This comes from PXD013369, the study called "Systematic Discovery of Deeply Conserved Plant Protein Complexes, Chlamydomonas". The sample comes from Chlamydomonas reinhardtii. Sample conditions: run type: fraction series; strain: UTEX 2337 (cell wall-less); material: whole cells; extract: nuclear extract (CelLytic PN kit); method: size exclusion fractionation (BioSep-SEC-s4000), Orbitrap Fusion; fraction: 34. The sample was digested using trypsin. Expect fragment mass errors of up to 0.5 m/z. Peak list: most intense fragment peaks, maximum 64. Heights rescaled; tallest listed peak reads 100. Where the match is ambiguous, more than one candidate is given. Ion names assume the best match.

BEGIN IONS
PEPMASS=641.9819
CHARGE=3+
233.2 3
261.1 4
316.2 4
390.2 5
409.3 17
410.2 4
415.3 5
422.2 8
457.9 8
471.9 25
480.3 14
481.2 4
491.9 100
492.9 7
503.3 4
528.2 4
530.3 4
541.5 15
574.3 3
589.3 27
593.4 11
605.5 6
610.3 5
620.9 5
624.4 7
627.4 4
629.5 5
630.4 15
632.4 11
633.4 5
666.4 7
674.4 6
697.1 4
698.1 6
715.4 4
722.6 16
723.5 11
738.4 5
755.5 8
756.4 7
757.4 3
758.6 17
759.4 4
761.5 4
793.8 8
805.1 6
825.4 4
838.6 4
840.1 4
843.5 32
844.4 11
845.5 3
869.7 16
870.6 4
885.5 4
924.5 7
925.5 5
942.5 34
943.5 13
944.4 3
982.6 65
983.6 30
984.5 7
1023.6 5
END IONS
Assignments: b3+ 316.2, y3+ 409.3, y3+ isotope 410.2, b4+ 415.3, b8++ 422.2, b9++ 471.9, y4+ 480.3, y4+ isotope 481.2, y8++ 491.9, b5+ 530.3, y9++ 541.5, y5+ 593.4, y10++ 605.5, b12++ 666.4, y12++ 698.1, b7+ 715.4, y6+ or b13++ 722.6, y13++ 755.5, b14++ 758.6, y14++ 805.1, b8-H2O+ 825.4, b15++ 840.1, b8+ 843.5, b8+ isotope 844.4, y15++ 869.7, y7+ 885.5, b9-H2O+ 924.5, b9+ 942.5, b9+ isotope 943.5, y8+ 982.6, y8+ isotope 983.6
Candidate peptides: {"SVEVDGQQVPYELAYAR": 0.99}
Mods: none | Formula: C85H130N22O29 | Precursor error: -7.0 ppm | Share of listed intensity explained: 71% | Backbone bonds with an ion: 12 of 16 | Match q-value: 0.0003 | Species: Chlamydomonas reinhardtii